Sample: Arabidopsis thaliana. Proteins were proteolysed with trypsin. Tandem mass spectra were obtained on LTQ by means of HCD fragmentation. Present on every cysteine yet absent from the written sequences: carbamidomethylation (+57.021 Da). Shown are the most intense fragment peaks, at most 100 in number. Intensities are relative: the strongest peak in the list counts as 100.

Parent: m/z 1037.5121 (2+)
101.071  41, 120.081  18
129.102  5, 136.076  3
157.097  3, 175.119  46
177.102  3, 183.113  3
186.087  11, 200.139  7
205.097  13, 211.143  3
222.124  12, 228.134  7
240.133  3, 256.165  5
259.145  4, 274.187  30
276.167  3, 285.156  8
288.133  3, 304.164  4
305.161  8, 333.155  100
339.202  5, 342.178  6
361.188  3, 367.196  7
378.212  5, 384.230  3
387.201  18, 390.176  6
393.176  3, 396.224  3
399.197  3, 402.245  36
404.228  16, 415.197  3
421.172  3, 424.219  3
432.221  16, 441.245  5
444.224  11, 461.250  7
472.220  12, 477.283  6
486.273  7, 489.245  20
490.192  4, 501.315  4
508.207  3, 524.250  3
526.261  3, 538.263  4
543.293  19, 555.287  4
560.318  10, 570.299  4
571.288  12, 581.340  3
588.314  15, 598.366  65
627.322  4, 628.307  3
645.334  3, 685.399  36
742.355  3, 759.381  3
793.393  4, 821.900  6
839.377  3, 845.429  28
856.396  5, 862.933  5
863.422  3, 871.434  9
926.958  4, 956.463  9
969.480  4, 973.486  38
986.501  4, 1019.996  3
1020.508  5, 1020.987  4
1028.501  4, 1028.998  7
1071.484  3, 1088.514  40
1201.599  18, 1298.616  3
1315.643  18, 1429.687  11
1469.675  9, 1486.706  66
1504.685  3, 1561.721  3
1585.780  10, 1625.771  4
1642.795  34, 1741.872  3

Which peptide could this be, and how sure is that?
FGQVGVGNNLDQCSPVQVR
Chance of being right: 0.99

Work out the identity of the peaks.
b3	333.155
y13	1486.706
y5	598.366
y1	175.119
immonium Q	101.071
y9	1088.514
y8	973.486
y3	402.245
y6	685.399
y15	1642.795
y2	274.187
y7	845.429
b5	489.245
y11	1315.643
y10	1201.599
immonium F	120.081
b4	432.221
a4	404.228
b6	588.314
b2	205.097
b6-NH3	571.288
b5-NH3	472.220
y12	1429.687
GQ internal	186.087
a6	560.318
y14	1585.780
y13-NH3	1469.675
y8-NH3	956.463
y16^2	871.434
a3	305.161
GQV internal	285.156
QV internal	228.134
a5	461.250
precursor-NH3^2	1028.998
QV-CO internal	200.139
y15^2	821.900
NNL internal	342.178
VGV internal	256.165
b9-NH3	856.396
VG-CO internal	129.102
b6-H2O	570.299
y15-NH3	1625.771
b10	986.501
precursor-H2O^2	1028.501
y17-NH3^2	926.958
y4	501.315
y14^2	793.393
b7-H2O	627.322
b10-NH3	969.480
y9-NH3	1071.484
b8-NH3	742.355
VG internal	157.097
b4-NH3	415.197
y16	1741.872
b8	759.381
y11-NH3	1298.616
y5-NH3	581.340
b7	645.334
a2	177.102
GNNL internal	399.197
b7-NH3	628.307

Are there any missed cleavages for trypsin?
No missed sites.

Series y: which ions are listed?
y1, y2, y3, y4, y5, y6, y7, y8, y9, y10, y11, y12, y13, y14, y15 and y16.

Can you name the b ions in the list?
b2, b3, b4, b5, b6, b7, b8 and b10.